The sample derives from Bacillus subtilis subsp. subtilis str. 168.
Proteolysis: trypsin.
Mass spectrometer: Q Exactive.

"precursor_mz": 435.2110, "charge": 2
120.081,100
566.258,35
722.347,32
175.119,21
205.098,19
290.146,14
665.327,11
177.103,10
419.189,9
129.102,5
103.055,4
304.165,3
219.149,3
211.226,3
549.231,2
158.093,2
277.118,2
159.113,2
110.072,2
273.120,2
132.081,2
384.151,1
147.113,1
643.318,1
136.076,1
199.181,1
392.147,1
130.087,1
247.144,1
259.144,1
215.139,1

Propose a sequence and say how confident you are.
1. FGVFEDR | firm, 99%

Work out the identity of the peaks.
[(120.081, "imm. F"), (566.258, "y(4)"), (722.347, "y(6)"), (175.119, "y(1)"), (205.098, "b(2)"), (290.146, "y(2)"), (665.327, "y(5)"), (177.103, "a(2)"), (419.189, "y(3)"), (304.165, "b(3)"), (219.149, "internal-VF-CO"), (549.231, "y(4)-NH3"), (158.093, "y(1)-NH3"), (277.118, "internal-FE"), (273.120, "y(2)-NH3"), (392.147, "internal-FED"), (247.144, "internal-VF")]

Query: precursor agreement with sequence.
Computed m/z 435.2112, giving -0.5 ppm error.

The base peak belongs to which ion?
The m/z 120.081 peak is imm. F, meaning the immonium ion of phenylalanine.

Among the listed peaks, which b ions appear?
b2 and b3.

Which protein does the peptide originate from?
Serine-protein kinase RsbW (rsbW, P17904), residues 71 to 77.